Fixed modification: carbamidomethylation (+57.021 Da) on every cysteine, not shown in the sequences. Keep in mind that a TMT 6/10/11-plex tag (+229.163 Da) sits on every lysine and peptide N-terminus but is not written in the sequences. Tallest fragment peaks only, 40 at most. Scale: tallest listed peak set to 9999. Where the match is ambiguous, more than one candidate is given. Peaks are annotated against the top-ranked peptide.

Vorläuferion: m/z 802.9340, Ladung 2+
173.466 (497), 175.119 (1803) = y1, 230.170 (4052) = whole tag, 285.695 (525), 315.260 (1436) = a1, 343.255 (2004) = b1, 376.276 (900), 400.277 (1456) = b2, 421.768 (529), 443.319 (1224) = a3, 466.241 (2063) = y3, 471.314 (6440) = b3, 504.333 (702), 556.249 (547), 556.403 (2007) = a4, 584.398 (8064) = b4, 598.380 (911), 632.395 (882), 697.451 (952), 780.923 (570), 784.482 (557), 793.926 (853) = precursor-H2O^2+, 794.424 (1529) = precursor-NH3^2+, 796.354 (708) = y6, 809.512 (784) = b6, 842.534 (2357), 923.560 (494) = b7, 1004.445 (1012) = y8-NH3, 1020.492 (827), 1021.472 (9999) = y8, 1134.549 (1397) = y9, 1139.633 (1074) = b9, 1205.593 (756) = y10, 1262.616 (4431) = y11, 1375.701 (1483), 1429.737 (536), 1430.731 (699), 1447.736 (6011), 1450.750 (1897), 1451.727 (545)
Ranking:
- LGAIPQNTN(deam)YQR - high
Calculated monoisotopic mass: 1603.8521 Da
Precursor mass error: +0.8 ppm
Backbone bonds with an ion: 8 of 11
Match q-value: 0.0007

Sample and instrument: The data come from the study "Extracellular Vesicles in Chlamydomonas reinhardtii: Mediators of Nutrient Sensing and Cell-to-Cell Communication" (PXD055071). Sample origin: Chlamydomonas reinhardtii. The sample: material: extracellular vesicles from culture medium. Protein digestion was performed with trypsin. Spectra were recorded on Orbitrap Fusion using HCD fragmentation.